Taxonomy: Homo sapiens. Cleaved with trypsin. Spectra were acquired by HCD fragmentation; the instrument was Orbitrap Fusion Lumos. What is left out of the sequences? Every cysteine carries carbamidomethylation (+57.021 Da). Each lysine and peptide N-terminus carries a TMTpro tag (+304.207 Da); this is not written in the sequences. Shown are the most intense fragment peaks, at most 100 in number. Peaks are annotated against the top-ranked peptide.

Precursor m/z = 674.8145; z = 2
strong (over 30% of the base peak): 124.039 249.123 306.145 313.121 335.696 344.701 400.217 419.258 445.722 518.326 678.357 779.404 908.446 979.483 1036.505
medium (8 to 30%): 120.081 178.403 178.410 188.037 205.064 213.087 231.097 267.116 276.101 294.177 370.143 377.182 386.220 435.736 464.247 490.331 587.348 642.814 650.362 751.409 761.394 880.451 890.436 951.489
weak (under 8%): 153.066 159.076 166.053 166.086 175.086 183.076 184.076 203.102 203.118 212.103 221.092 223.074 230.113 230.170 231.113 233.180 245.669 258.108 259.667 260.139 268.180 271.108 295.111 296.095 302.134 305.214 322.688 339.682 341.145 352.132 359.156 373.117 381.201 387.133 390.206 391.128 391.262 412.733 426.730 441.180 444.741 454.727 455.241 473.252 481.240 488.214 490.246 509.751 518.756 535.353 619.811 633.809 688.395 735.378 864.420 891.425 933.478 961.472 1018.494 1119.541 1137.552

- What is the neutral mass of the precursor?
  (m/z − 1.00728) × 2 = 1347.614 Da.

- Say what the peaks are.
  y1 at 166.086; y2 at 313.121; y3 at 370.143; y4 at 441.180; b1 at 419.258; b2 at 518.326; b3 at 678.357; b4 at 779.404; b5 at 908.446; b6 at 979.483; b7 at 1036.505; y2-CH4SO at 249.123; y2-H2O at 295.111; y3-CH4SO at 306.145; y3-H2O at 352.132; y4-CH4SO at 377.182; b4-H2O at 761.394; b5-H2O at 890.436; b5-NH3 at 891.425; b6-H2O at 961.472; b7-H2O at 1018.494; b8-CH4SO at 1119.541; a1 at 391.262; a2 at 490.331; a3 at 650.362; a4 at 751.409; a5 at 880.451; a6 at 951.489; parent-CH4SO^2 at 642.814; internal TE-CO at 203.102; internal GM[Oxidation] at 205.064; internal TE-H2O at 213.087; internal TE at 231.097; internal EAG at 258.108; internal AGM[Oxidation] at 276.101; internal TEA at 302.134; internal TEAG at 359.156; internal CTE-H2O at 373.117; internal CTE at 391.128; imm(F) at 120.081; whole tag at 305.214

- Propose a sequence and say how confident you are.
  NVCTEAGM[Oxidation]F
ID confidence: 99%

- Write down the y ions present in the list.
  y1, y2, y3 and y4.

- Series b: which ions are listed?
  b1, b2, b3, b4, b5, b6 and b7.